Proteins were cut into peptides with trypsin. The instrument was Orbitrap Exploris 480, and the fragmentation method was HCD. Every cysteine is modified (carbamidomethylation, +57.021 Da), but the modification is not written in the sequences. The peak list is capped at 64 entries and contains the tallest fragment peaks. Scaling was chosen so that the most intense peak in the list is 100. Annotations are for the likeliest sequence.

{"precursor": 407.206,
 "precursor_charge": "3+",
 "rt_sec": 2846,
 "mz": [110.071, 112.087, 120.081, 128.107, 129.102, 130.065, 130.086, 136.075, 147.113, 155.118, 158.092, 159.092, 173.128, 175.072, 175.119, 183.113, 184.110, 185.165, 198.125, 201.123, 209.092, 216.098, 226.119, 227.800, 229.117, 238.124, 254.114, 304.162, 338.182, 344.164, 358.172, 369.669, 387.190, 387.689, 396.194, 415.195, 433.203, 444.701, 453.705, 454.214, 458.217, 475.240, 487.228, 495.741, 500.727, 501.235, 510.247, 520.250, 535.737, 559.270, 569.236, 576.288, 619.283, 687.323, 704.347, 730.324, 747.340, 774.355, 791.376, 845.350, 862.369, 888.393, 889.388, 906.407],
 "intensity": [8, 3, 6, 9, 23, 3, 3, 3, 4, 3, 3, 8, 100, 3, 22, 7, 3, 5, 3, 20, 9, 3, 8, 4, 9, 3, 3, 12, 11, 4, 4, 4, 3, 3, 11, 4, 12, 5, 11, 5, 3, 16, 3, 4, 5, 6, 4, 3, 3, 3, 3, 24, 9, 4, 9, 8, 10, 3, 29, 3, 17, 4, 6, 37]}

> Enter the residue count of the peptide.
10 residues.

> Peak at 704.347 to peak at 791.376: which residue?
Here the gap is 87.029, a match for serine (S) with its residue mass of 87.032.

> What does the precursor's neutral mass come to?
1218.596 Da [(m/z − 1.00728) × 3].

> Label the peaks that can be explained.
m/z 175.119: y1 +R
m/z 338.182: y2 +Y
m/z 475.240: y3 +H
m/z 238.124: y3++
m/z 576.288: y4 +T
m/z 704.347: y5 +Q
m/z 791.376: y6 +S
m/z 396.194: y6++
m/z 906.407: y7 +D
m/z 453.705: y7++
m/z 510.247: y8++ +I
m/z 201.123: b2 +TV
m/z 158.092: y1-NH3
m/z 458.217: y3-NH3
m/z 687.323: y5-NH3
m/z 344.164: y5-NH3++
m/z 774.355: y6-NH3
m/z 387.190: y6-H2O++
m/z 888.393: y7-H2O
m/z 444.701: y7-H2O++
m/z 183.113: b2-H2O
m/z 433.203: b8-NH3++
m/z 173.128: a2
m/z 216.098: internal SQ
m/z 229.117: internal ID
m/z 110.071: imm. H
m/z 112.087: imm. R-NH3
m/z 136.075: imm. Y

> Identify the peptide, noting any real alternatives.
TVIDSQTHYR (confidence 0.99)